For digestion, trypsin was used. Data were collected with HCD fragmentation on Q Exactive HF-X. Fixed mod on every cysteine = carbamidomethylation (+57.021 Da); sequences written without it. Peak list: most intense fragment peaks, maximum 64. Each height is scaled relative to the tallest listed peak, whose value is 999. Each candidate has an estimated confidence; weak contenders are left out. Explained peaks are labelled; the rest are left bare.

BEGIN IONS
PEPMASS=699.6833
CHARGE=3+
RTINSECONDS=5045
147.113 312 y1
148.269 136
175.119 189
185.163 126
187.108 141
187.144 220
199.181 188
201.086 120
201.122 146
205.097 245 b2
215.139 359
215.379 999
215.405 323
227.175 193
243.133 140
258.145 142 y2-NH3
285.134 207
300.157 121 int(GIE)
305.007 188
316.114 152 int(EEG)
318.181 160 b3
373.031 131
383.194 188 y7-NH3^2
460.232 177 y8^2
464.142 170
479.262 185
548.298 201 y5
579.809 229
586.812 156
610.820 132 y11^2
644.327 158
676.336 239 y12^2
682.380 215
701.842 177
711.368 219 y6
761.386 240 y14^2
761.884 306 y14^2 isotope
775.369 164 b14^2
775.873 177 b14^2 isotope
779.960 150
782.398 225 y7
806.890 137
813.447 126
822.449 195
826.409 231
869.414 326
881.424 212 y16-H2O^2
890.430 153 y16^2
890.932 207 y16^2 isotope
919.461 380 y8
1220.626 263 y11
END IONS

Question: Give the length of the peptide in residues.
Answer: It contains 19 residues.

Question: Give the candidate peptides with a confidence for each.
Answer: FGIEEGLMSTIHAYTATQK [secure]